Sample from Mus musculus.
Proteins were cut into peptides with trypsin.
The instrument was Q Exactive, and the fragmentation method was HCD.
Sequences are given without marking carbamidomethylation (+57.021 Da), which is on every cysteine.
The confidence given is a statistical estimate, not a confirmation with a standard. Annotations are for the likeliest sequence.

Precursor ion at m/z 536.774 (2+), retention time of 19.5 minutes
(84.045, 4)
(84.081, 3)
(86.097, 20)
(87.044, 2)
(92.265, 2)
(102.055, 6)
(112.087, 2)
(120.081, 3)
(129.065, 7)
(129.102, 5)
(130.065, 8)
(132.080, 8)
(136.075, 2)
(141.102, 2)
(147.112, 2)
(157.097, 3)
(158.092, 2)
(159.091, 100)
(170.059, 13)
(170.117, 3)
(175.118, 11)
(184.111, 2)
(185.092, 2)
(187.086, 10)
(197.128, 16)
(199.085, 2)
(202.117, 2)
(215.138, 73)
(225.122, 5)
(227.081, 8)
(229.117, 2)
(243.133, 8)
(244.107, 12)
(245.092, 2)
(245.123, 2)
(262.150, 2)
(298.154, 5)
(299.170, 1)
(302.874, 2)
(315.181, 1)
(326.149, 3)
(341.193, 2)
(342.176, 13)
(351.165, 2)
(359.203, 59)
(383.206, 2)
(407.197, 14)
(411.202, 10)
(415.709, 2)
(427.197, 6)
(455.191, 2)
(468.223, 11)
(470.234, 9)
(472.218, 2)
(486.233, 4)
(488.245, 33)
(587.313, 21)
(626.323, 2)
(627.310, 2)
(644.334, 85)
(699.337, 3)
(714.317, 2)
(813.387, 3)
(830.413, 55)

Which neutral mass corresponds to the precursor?
First m/z − 1.00728, then × 2: 1071.533 Da.

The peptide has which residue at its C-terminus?
Arginine (R)

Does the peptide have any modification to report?
None to report.

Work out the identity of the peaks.
- y1, 175.12
- y2, 262.15
- y3, 359.20
- y4, 488.25
- y5, 587.31
- y6, 644.33
- y7, 830.41
- y7²⁺, 415.71
- b2, 243.13
- b4, 486.23
- y1-NH3, 158.09
- y2-NH3, 245.12
- y3-H2O, 341.19
- y3-NH3, 342.18
- y4-H2O, 470.23
- y6-H2O, 626.32
- y6-NH3, 627.31
- y7-NH3, 813.39
- y7-NH3²⁺, 407.20
- b2-H2O, 225.12
- b3-H2O, 411.20
- b4-H2O, 468.22
- a1, 102.06
- a2, 215.14
- internal GV-CO, 129.10
- internal GV, 157.10
- internal PS, 185.09
- internal VE, 229.12
- internal WG, 244.11
- internal WGVE, 472.22
- imm. E-H2O, 84.05
- imm. L/I, 86.10
- imm. R-NH3, 112.09
- imm. W, 159.09

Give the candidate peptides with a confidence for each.
EIWGVEPSR
Match confidence: firm
Alternatives: none

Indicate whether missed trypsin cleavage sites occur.
No missed cleavages.

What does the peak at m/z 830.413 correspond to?
The peak at m/z 830.413 is the ion y7, which here means the last 7 residues (WGVEPSR), charge 1+.